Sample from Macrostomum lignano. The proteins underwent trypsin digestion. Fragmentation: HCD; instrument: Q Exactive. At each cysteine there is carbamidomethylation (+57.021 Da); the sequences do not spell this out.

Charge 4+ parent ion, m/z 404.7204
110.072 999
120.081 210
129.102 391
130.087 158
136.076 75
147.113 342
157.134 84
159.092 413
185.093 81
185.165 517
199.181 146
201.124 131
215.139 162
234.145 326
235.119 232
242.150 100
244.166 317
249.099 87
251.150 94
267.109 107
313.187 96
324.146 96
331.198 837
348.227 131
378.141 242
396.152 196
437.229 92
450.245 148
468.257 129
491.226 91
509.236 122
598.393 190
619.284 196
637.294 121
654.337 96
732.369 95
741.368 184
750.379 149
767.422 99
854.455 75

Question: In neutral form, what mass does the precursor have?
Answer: 1614.852 Da [(m/z − 1.00728) × 4].

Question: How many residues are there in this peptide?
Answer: A total of 13 residues.

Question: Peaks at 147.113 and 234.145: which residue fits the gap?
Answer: The spacing of 87.032 matches serine (S), whose residue mass is 87.032.

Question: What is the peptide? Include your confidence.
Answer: VIEEHLQIWHPSK (99%)

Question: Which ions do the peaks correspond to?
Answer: 110.072 [H immonium], 129.102 [y(1)-H2O+], 130.087 [y(1)-NH3+], 147.113 [y(1)+], 159.092 [W immonium], 185.093 [int PS], 185.165 [a(2)+], 234.145 [y(2)+], 235.119 [int HP], 242.150 [int LQ], 249.099 [int EH-H2O], 251.150 [int HL], 267.109 [int EH], 313.187 [y(3)-H2O+], 324.146 [int WH], 331.198 [y(3)+], 378.141 [int EEH-H2O], 396.152 [int EEH], 437.229 [int IWH], 450.245 [y(4)-H2O+], 468.257 [y(4)+], 509.236 [int IEEH], 654.337 [y(5)+], 767.422 [y(6)+]

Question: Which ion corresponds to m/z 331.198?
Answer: The peak at m/z 331.198 is y(3)+: the last 3 residues (PSK), charge 1+.

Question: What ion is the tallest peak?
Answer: Peak m/z 110.072 -> H immonium: the immonium ion of histidine.

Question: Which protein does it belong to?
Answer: C2H2-type domain-containing protein (BOX15_Mlig024840g1, A0A267GWZ9), residues 56 to 68; it is shared, with other genes numbering 2.